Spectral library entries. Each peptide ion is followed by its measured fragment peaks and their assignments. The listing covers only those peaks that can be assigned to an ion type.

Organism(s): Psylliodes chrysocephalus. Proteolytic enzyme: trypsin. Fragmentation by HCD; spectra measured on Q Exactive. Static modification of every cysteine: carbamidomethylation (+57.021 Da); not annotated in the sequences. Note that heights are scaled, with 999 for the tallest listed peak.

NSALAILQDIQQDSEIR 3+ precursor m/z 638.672
157.134 135 int AL-CO
174.087 121 a2
175.119 273 y1
185.129 165 int AL
202.082 548 b2
242.150 294 int LQ
244.093 232 int QD
256.166 104 int ALA
273.119 568 b3
288.203 284 y2
298.211 107 int LAI
357.177 426 int LQD
386.204 227 b4
439.229 157 b5-H2O
440.217 175 b5-NH3
457.240 603 b5
470.262 147 int ILQD
504.279 404 y4
552.314 115 b6-H2O
553.299 183 b6-NH3
570.325 407 b6
619.303 481 y5
747.363 712 y6
857.415 118 y7-H2O
858.393 269 y7-NH3
875.420 999 y7
926.488 140 b9
988.508 202 y8
1103.532 414 y9
1231.590 168 y10
Assignment confidence: very strong, 99%

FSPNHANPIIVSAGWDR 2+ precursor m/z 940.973
175.119 247 y1
209.103 67 int HA
212.102 92 int PN
323.145 66 int NHA
349.161 105 int PNH
420.199 116 int PNHA
533.246 73 y4
534.242 196 int PNHAN
555.268 152 a5
583.260 192 b5
626.304 78 a6
636.286 79 b6-H2O
654.299 342 b6
691.315 264 y6
718.376 276 y13++
751.323 97 b7-NH3
768.342 362 b7
790.384 260 y7
815.411 195 y15-NH3++
823.924 904 y15++
867.439 158 y16++
903.466 201 y8
931.971 357 precursor-H2O++
932.466 597 precursor-NH3++
1091.561 81 b10
1113.604 999 y10
1190.633 73 b11
1227.648 640 y11
1298.685 475 y12
1435.753 112 y13
1549.790 66 y14
Assignment confidence: very strong, 99%

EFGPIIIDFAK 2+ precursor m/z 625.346
120.081 999 imm(F)
129.102 463 y1-H2O
130.086 201 y1-NH3
147.113 387 y1
201.124 205 y2-NH3
249.123 760 a2
259.109 297 b2-H2O
365.219 209 y3
458.779 188 y8++
480.246 281 y4
593.325 750 y5
706.413 686 y6
819.496 203 y7
973.565 407 y9
Assignment confidence: very strong, 99%